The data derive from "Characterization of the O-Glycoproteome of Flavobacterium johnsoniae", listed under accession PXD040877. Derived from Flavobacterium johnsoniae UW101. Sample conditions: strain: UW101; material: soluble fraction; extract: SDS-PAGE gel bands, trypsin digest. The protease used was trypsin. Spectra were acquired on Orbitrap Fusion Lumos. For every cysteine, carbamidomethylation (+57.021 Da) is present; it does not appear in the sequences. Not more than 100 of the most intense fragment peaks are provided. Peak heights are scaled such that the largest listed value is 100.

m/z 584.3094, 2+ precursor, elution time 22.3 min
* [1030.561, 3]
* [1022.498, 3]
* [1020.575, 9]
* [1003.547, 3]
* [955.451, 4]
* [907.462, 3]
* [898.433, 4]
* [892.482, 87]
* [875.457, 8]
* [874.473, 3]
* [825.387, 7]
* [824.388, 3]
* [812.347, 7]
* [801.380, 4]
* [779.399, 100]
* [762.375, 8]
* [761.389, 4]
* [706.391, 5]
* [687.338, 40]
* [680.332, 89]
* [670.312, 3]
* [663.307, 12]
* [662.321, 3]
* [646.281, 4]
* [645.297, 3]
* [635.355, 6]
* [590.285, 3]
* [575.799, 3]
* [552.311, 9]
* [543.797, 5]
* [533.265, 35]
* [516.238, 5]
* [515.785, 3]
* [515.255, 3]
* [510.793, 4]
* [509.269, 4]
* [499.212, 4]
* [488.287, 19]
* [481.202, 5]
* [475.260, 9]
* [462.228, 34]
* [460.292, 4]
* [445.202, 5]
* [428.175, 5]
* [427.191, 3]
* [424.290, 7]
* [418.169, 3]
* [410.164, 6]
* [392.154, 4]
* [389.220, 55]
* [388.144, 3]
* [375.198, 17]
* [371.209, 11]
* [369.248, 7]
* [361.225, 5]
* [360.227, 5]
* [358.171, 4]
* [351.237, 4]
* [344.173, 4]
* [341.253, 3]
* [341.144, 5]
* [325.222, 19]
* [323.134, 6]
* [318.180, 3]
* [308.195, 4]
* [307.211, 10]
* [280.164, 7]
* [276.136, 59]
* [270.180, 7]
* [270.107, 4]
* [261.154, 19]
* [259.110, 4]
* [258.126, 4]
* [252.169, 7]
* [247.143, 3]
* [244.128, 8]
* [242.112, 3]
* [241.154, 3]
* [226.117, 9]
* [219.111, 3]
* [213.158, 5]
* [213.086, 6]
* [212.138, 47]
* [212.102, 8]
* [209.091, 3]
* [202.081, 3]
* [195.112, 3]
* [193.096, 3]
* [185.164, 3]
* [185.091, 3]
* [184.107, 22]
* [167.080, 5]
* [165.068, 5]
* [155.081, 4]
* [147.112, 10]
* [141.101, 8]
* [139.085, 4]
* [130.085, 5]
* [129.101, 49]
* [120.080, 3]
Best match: M(+15.99)KLVFASNNK
Confidence in the match: very strong, 99%
Not ruled out: n/a
Formula: C51H86N14O15S; Calculated monoisotopic mass: 1166.6118 Da; Mass error: -6.4 ppm; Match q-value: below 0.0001; Protein match: dITP/XTP pyrophosphatase (Fjoh_2403, A5FH89); Residues: 1-10
Matched peaks: immonium F 120.08; y1-H2O 129.10; y1-NH3 130.09; y1 147.11; int LV-CO 185.16; int SN 202.08; b2-CH4SO 212.14; int LV 213.16; int FA 219.11; y2-NH3 244.13; int VF 247.14; b2-H2O 258.13; b2-NH3 259.11; y2 261.15; b2 276.14; b5^2+ 318.18; b3-CH4SO 325.22; int KLV 341.25; y3-NH3 358.17; int LVF 360.23; a3 361.23; b3-H2O 371.21; y3 375.20; b3 389.22; b4-CH4SO 424.29; y4-NH3 445.20; a4 460.29; y4 462.23; b4 488.29; y9^2+ 510.79; y5-H2O 515.26; y5-NH3 516.24; y5 533.27; precursor-CH4SO^2+ 552.31; precursor-NH3^2+ 575.80; b5 635.36; y6-H2O 662.32; y6-NH3 663.31; y6 680.33; b6 706.39; y7-H2O 761.39; y7-NH3 762.38; y7 779.40; y8-H2O 874.47; y8-NH3 875.46; y8 892.48; b8 907.46; y9-NH3 1003.55; y9 1020.58